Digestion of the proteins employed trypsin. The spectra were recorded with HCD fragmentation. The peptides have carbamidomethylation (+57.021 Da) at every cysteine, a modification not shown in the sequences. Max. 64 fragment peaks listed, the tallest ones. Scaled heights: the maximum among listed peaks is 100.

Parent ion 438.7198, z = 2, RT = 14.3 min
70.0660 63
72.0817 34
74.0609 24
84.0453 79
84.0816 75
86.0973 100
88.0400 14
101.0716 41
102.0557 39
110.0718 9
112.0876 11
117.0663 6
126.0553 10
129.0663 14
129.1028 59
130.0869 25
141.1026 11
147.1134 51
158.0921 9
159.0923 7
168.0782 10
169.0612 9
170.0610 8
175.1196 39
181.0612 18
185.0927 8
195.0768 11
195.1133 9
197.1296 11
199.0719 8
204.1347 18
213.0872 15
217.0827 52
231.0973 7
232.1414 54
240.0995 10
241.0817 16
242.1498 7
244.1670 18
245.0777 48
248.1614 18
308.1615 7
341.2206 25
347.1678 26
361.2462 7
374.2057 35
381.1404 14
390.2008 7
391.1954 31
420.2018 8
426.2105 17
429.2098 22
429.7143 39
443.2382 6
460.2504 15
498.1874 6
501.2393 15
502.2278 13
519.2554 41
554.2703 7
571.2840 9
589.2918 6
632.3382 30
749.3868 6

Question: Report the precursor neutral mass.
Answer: Evaluating 2 × (m/z − 1.00728) gives 875.425 Da.

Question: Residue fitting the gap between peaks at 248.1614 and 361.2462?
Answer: It works out to 113.0848, which fits leucine or isoleucine (L/I) (residue mass 113.0841).

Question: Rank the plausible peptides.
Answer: QEEELTK
Estimated confidence: fairly confident, 95%

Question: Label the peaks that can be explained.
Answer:
m/z 147.1134: y1
m/z 248.1614: y2
m/z 361.2462: y3
m/z 129.1028: y1-H2O
m/z 130.0869: y1-NH3
m/z 240.0995: b2-H2O
m/z 241.0817: b2-NH3
m/z 498.1874: b4-H2O
m/z 101.0716: a1
m/z 429.7143: precursor-H2O++
m/z 74.0609: Imm-T
m/z 84.0453: Imm-E-H2O
m/z 84.0816: Imm-K-NH3
m/z 86.0973: Imm-L/I
m/z 102.0557: Imm-E

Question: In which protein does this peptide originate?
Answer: UBX domain-containing protein 4 (UBXN4, Q92575), residues 242 to 248.

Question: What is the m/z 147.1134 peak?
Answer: m/z 147.1134 = y1; the last residue (K), charge 1+.

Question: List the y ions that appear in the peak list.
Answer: y1, y2 and y3.